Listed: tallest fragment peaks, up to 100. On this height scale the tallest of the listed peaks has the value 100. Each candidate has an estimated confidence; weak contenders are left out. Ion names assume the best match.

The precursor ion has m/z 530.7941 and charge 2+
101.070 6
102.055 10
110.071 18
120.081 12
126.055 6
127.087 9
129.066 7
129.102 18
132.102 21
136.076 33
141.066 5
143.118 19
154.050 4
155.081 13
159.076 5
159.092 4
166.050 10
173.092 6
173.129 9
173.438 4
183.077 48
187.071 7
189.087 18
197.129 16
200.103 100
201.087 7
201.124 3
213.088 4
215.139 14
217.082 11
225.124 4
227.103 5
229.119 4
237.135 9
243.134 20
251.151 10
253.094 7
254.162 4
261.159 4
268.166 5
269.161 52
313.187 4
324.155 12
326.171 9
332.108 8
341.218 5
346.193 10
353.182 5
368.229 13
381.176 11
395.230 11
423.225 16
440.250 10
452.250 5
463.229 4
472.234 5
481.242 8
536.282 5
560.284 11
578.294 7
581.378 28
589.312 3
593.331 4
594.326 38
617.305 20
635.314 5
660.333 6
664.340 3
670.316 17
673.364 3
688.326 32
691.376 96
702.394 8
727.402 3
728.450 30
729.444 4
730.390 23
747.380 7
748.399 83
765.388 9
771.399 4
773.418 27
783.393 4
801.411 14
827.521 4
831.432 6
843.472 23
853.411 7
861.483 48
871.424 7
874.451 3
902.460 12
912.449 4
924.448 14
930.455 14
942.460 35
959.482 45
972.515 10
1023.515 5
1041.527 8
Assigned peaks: 132.102 [y(1)+ +L], 269.161 [y(2)+ +H], 368.229 [y(3)+ +V], 594.326 [y(5)+ +PE], 691.376 [y(6)+ +P], 346.193 [y(6)++], 748.399 [y(7)+ +G], 861.483 [y(8)+ +I], 200.103 [b(2)+ +AQ], 313.187 [b(3)+ +I], 251.151 [y(2)-H2O+], 673.364 [y(6)-H2O+], 730.390 [y(7)-H2O+], 843.472 [y(8)-H2O+], 972.515 [y(9)-NH3+], 183.077 [b(2)-NH3+], 353.182 [b(4)-NH3+], 912.449 [b(9)-NH3+], 127.087 [int(GP-CO)], 155.081 [int(GP)], 201.124 [int(EV-CO)], 227.103 [int(PE)], 229.119 [int(EV)], 237.135 [int(VH)], 268.166 [int(IGP)], 324.155 [int(PPE)], 326.171 [int(PEV)], 381.176 [int(GPPE)], 423.225 [int(PPEV)], 463.229 [int(PEVH)], 560.284 [int(PPEVH)], 101.070 [Imm-Q], 102.055 [Imm-E], 110.071 [Imm-H]
Proposed peptides:
1. AQIGPPEVHL, 99%
Error: +2.2 ppm; Bonds covered: 7 of 9; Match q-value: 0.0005; Taxon: Homo sapiens; Precursor neutral mass: 1059.574 Da; Order taken from the database: A1-Q2, P6-E7

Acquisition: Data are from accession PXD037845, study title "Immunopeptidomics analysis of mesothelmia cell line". Sample: Homo sapiens. Take into account that no protease digestion was applied to these peptides. Acquisition was done on Orbitrap Fusion.